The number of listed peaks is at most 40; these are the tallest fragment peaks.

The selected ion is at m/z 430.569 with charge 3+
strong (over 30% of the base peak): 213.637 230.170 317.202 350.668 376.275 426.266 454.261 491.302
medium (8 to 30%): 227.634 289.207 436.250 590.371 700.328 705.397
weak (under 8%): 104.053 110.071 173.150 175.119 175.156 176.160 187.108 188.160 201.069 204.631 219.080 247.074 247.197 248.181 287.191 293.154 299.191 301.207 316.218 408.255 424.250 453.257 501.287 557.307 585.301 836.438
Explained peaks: [(376.275, "y1+ +K[TMT6plex]"), (491.302, "y2+ +D"), (590.371, "y3+ +V"), (705.397, "y4+ +D"), (836.438, "y5+ +M"), (317.202, "b1+ +[TMT6plex]-S"), (454.261, "b2+ +H"), (227.634, "b2++"), (585.301, "b3+ +M"), (293.154, "b3++"), (700.328, "b4+ +D"), (350.668, "b4++"), (436.250, "b2-H2O+"), (289.207, "a1+"), (426.266, "a2+"), (557.307, "a3+"), (219.080, "int. MD-CO"), (247.074, "int. MD"), (104.053, "imm. M"), (110.071, "imm. H"), (230.170, "cleaved tag")]
Top candidate: [TMT6plex]-SHMDVDK[TMT6plex]
P(correct): 0.99
Next best: none close
Formula: C49[13C]8H94N12[15N]2O17S | Explained intensity: 80% | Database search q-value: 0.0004 | Protein's organism: Mus musculus | Cleavage: one end was not made by the enzyme

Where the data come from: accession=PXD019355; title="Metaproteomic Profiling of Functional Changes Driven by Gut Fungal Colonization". The sample derives from Mus musculus. Conditions of this sample: material: jejunal tissue. Peptides were generated by digestion with trypsin. Mass spectrometer Orbitrap Fusion Lumos, fragmentation HCD.